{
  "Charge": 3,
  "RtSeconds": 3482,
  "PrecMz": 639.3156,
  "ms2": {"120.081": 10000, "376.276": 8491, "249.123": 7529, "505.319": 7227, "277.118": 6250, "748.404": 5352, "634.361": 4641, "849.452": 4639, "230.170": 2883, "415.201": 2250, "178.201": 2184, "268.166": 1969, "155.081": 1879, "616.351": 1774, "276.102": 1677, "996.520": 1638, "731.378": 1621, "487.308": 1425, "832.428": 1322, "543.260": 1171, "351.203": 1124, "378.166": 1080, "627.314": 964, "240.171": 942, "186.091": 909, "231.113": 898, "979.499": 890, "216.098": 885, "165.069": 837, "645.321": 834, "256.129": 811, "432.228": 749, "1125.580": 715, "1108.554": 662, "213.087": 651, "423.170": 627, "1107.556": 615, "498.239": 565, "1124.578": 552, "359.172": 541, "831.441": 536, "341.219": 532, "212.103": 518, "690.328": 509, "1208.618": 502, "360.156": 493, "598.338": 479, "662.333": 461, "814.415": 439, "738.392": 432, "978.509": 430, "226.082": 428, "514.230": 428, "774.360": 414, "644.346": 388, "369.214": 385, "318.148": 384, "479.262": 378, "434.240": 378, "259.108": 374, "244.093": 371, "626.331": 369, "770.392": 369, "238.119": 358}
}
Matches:
1. FETPGIM(ox)QFTNEEK(tmt) | 99%
Theoretical neutral mass: 1914.9236 Da
Error: +0.7 ppm
Explained intensity: 85%
Backbone bonds with an ion: 10 of 13
Species: Mus musculus
Precursor neutral mass: 1914.925 Da
Stretches of unproven order: F1-E2, P4-I6
Peak annotations: imm F = 120.081; int PG = 155.081; int TN = 216.098; int NE-H2O = 226.082; whole tag = 230.170; int TPG-H2O = 238.119; int NE = 244.093; a2 = 249.123; int TPG = 256.129; b2-H2O = 259.108; int PGI = 268.166; int M(ox)Q = 276.102; b2 = 277.118; int GIM(ox) = 318.148; b3-H2O = 360.156; int TPGI = 369.214; y1 = 376.276; b3 = 378.166; int PGIM(ox) = 415.201; int M(ox)QF = 423.170; y2-H2O = 487.308; y2 = 505.319; b5-H2O = 514.230; int PGIM(ox)Q = 543.260; y3-H2O = 616.351; b6-H2O = 627.314; y3 = 634.361; b6 = 645.321; int PGIM(ox)QF = 690.328; y4-NH3 = 731.378; y4 = 748.404; y5-H2O = 831.441; y5-NH3 = 832.428; y5 = 849.452; y6-H2O = 978.509; y6-NH3 = 979.499; y6 = 996.520; y7-NH3 = 1107.556; y7-NH3 isotope = 1108.554; y7 = 1124.578; y7 isotope = 1125.580

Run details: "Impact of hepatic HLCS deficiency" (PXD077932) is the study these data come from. Origin (species): Mus musculus. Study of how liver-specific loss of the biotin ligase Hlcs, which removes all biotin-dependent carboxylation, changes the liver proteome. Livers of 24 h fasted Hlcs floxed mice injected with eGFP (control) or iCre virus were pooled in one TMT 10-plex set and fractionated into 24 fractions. The sample: run type: fraction series; material: liver; genotype: Hlcs floxed; time: 24 h fasted; tmt mix: eGFP-injected control and iCre-injected Hlcs liver knockout; fraction: 21. Protease used: trypsin. Fragmentation by HCD; spectra measured on Orbitrap Fusion Lumos.